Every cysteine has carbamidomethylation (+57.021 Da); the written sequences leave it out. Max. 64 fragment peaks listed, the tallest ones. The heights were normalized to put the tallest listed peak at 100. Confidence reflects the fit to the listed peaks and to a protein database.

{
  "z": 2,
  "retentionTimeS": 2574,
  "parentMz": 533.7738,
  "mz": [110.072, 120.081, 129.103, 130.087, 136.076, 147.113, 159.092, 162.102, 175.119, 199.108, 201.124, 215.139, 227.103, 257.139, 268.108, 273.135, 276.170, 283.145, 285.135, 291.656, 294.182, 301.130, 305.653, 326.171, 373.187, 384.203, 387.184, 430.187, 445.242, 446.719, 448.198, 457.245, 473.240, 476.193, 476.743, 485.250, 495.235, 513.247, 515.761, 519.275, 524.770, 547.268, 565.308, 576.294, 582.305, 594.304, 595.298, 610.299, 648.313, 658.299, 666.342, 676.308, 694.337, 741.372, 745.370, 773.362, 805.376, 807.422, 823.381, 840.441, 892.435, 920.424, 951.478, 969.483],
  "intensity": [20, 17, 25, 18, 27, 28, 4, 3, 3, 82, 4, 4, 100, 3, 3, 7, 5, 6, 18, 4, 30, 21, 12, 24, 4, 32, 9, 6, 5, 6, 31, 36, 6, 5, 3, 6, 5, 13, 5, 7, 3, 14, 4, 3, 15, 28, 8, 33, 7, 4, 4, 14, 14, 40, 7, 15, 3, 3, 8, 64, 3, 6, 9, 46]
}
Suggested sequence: PEVFHYFK (prob. 99%)
PTMs: none; Elemental formula: C54H71N11O12; Calculated monoisotopic mass: 1065.5284 Da; Precursor mass error: +4.4 ppm; Intensity explained: 86%; Source protein: Cytoplasmic tyrosine-protein kinase BMX (BMX, P51813); Taxon: Homo sapiens; Observed mass: 1065.533 Da
Ions assigned:
imm. H: 110.072
imm. F: 120.081
y1-H2O+: 129.103
y1-NH3+: 130.087
imm. Y: 136.076
y1+: 147.113
a2+: 199.108
b2+: 227.103
int(FH-CO): 257.139
int(HY-CO): 273.135
y2-H2O+: 276.170
int(FH): 285.135
y2+: 294.182
int(HY): 301.130
b5++: 305.653
b3+: 326.171
int(VFH): 384.203
b6++: 387.184
a4+: 445.242
int(FHY): 448.198
y3+: 457.245
b4+: 473.240
y7++: 485.250
int(EVFH): 513.247
precursor-H2O++: 524.770
int(VFHY): 547.268
y4-H2O+: 576.294
a5+: 582.305
y4+: 594.304
b5+: 610.299
y5+: 741.372
a6+: 745.370
b6+: 773.362
y6+: 840.441
a7+: 892.435
b7+: 920.424
y7-H2O+: 951.478
y7+: 969.483

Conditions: This sample is of Homo sapiens origin. The technique used to fragment the peptides was HCD.